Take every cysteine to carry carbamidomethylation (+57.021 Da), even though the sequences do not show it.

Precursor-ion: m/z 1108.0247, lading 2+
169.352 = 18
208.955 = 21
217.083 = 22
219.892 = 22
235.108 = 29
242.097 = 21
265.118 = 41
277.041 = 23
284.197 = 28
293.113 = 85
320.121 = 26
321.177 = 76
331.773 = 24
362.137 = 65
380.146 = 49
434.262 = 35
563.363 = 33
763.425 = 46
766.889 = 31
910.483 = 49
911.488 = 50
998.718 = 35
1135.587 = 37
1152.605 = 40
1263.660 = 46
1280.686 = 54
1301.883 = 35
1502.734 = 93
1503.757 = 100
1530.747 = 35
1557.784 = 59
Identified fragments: b2 (293.11), y3 (321.18), b3-H2O (362.14), y13 (1557.78), y11 (1280.69), y8 M+1 (911.49), y8 (910.48), b3 (380.15), y7 (763.43), y11-NH3 (1263.66), a2 (265.12), y10 (1152.61), y10-NH3 (1135.59), y4 (434.26), internal SF (235.11), internal ES (217.08)
Suggested sequence: YESFMNYQELFSELLSSK, probability 99%
Modifications: none | Molecular formula: C101H147N21O33S | Intensity explained: 59% | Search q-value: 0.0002 | Observed mass: 2214.035 Da | Residues the ladder does not order: Y1-E2, F4-M5, N6-Y7, E9-L10, S12-L14, S16-K18

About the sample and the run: Enzyme: trypsin. These are HCD spectra.